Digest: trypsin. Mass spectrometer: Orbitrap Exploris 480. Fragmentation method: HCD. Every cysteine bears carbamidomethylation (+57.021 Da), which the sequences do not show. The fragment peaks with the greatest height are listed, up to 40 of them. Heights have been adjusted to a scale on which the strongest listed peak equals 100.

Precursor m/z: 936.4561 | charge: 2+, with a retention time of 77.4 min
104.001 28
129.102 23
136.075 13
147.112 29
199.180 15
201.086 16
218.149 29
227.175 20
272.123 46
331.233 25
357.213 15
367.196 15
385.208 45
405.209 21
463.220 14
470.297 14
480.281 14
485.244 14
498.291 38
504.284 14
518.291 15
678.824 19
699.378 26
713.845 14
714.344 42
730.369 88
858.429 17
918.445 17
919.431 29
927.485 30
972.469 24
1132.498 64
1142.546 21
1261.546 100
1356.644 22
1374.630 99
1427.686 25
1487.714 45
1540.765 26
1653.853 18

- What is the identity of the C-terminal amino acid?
  R, arginine.

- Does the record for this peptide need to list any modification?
  Nope.

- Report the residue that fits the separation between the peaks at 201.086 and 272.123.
  That is a gap of 71.037, so it matches alanine (A) (residue mass 71.037).

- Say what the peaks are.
  405.209: y_3, 518.291: y_4, 730.369: y_6, 858.429: y_7, 972.469: y_8, 1132.498: y_9, 1261.546: y_10, 1374.630: y_11, 1487.714: y_12, 201.086: b_2, 272.123: b_3, 385.208: b_4, 498.291: b_5, 1142.546: b_10, 367.196: b_4-H2O, 480.281: b_5-H2O, 357.213: a_4, 470.297: a_5, 199.180: LL-CO internal, 227.175: LL internal

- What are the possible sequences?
  EAALLLECNQPDLTER
P(correct): 99%